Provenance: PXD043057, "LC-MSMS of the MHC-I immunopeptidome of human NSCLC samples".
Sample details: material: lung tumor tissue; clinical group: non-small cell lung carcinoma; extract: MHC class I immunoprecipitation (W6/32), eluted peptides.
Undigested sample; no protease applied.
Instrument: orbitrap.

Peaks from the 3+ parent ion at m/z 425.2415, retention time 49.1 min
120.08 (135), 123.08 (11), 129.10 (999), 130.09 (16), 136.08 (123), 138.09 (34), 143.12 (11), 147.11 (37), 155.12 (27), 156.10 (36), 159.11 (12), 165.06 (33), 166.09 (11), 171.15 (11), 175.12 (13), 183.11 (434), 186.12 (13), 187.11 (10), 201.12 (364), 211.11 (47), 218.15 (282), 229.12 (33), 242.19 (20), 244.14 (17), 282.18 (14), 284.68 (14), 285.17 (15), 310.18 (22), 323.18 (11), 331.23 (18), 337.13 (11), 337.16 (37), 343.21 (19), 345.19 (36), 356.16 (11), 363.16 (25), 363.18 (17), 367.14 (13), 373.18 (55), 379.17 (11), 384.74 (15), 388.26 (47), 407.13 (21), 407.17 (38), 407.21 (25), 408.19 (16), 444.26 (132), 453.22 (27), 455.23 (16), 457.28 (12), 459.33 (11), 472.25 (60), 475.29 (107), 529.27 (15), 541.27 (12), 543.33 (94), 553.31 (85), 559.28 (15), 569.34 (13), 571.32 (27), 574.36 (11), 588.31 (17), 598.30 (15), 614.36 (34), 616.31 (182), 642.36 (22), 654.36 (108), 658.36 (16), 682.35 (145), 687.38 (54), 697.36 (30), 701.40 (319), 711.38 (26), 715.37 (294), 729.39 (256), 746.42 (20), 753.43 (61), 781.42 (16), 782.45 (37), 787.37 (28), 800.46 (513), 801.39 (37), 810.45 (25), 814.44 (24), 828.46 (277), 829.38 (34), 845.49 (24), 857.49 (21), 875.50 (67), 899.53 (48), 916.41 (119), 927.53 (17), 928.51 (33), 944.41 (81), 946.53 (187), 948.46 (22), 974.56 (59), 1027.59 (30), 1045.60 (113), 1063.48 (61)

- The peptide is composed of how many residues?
  Residue count: 12.

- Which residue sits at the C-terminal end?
  Alanine (A)

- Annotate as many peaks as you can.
  218.15: y2 +KA, 331.23: y3 +I, 388.26: y4 +G, 475.29: y5 +S, 574.36: y6 +V, 946.53: y9 +SRE, 1045.60: y10 +V, 229.12: b2 +EV, 571.32: b5 +VSR, 457.28: y5-H2O, 1027.59: y10-H2O, 211.11: b2-H2O, 310.18: b3-H2O, 553.31: b5-H2O, 682.35: b6-H2O, 781.42: b7-H2O, 201.12: a2, 543.33: a5, 343.21: int(VSR), 373.18: int(SRE), 472.25: int(VSRE)

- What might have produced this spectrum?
  EVVSREVSGIKA
ID confidence: confident, 99%

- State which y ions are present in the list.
  y2, y3, y4, y5, y6, y9 and y10.

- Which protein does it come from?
  Prelamin-A/C (LMNA, P02545), residues 68 to 79.

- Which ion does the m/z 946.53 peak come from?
  m/z 946.53 is y9: the last 9 residues (SREVSGIKA), charge 1+.